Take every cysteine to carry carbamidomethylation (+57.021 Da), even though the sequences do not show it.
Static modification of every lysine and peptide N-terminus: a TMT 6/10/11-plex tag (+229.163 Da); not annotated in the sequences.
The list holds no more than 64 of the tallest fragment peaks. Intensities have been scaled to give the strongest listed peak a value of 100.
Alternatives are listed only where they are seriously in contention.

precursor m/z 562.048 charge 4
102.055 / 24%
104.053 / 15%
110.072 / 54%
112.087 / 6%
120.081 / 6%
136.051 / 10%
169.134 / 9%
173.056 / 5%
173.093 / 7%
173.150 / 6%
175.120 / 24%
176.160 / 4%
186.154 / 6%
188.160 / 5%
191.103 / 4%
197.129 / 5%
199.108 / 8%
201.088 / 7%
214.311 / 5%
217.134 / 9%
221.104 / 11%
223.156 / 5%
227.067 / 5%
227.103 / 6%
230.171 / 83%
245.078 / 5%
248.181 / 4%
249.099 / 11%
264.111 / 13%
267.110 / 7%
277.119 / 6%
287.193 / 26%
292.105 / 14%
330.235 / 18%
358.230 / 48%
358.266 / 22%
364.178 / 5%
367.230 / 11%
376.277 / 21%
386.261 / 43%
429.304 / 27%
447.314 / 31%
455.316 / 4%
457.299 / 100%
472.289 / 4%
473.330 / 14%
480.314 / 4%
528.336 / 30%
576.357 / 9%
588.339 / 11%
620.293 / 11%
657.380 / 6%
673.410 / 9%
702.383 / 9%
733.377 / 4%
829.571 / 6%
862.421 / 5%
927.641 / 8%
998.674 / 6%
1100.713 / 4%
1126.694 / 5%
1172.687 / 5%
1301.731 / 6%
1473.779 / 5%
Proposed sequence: GAVAEDGDELRTEPEAK (confident)
Mods: only the fixed ones; Molecular formula: C89[13C]8H159N23[15N]2O35; Monoisotopic mass: 2244.1640 Da; Backbone bonds with an ion: 12 of 16; Protein: DNA repair nuclease/redox regulator APEX1 (APEX1, P27695); Protein's organism: Homo sapiens; Order not fixed by the main ion series: G7-D8, L10-E13
Ion assignments: y1 +K 376.277 | y2 +A 447.314 | y3 +E 576.357 | y4 +P 673.410 | y8 1172.687 | y9 +E 1301.731 | y11 +GD 1473.779 | b1 +G 287.193 | b2 +A 358.230 | b3 +V 457.299 | b4 +A 528.336 | b5 +E 657.380 | y1-H2O 358.266 | a2 330.235 | a3 429.304 | immonium E 102.055 | immonium R-NH3 112.087 | cleaved tag 230.171

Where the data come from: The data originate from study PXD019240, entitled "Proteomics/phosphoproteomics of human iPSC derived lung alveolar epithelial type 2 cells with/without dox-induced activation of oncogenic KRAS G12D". The sample was taken from Homo sapiens. Sample details: strain: iPSC line with NKX2-1 GFP and SFTPC tdTomato reporters; material: iPSC-derived alveolar epithelial type 2 cells; genotype: doxycycline-inducible KRAS G12D in AAVS1; extract: whole proteome; tmt mix: doxycycline vs vehicle. Protease: trypsin. Spectra were acquired on Q Exactive HF-X. These are deconvoluted peaks, so an ion of higher charge, the precursor included, can appear at its 1+ m/z.